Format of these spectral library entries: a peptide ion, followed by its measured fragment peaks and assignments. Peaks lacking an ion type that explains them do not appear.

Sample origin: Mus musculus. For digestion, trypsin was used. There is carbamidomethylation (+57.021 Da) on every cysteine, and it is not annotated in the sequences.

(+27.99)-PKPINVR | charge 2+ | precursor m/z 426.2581
112.087 28 imm R-NH3
126.055 67 b1+
158.093 43 y1-NH3+
175.119 227 y1+
226.155 76 a2+
236.139 465 b2-H2O+
254.149 85 b2+
257.159 19 y2-NH3+
299.687 46 y5++
325.186 28 internal PIN
371.203 20 y3-NH3+
388.230 37 y3+
417.249 44 p-H2O++
501.319 53 y4+
581.341 38 y5-NH3+
598.367 999 y5+
Certainty: 85%

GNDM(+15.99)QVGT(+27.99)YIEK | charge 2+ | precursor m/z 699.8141
101.071 43 imm Q
102.055 38 imm E
129.102 398 y1-H2O+
130.087 120 y1-NH3+
136.076 87 imm Y
147.113 240 y1+
155.045 66 b2-NH3+
157.097 34 internal VG
172.072 145 b2+
200.139 26 internal QV-CO
228.134 36 internal QV
258.144 236 y2-H2O+
263.069 94 internal DM(+15.99)
269.088 34 b3-H2O+
270.071 95 b3-NH3+
276.155 284 y2+
287.099 226 b3+
350.137 43 internal GT(+27.99)Y
370.137 34 b4-CH4SO+
375.171 33 internal M(+15.99)QV
389.239 130 y3+
391.127 108 internal DM(+15.99)Q
416.124 32 b4-H2O+
417.108 84 b4-NH3+
434.133 124 b4+
463.219 42 internal GT(+27.99)YI
498.196 43 b5-CH4SO+
524.767 40 y9-CH4SO++
545.166 57 b5-NH3+
552.306 102 y4+
556.768 62 y9++
562.196 41 b5+
597.264 44 b6-CH4SO+
644.239 39 b6-NH3+
661.261 38 b6+
663.335 96 y5-H2O+
667.818 80 p-CH4SO++
681.349 27 y5+
738.366 999 y6+
837.435 450 y7+
947.484 47 y8-H2O+
948.468 241 y8-NH3+
965.498 167 y8+
1048.529 52 y9-CH4SO+
1112.529 59 y9+
1227.555 46 y10+
Certainty: 90%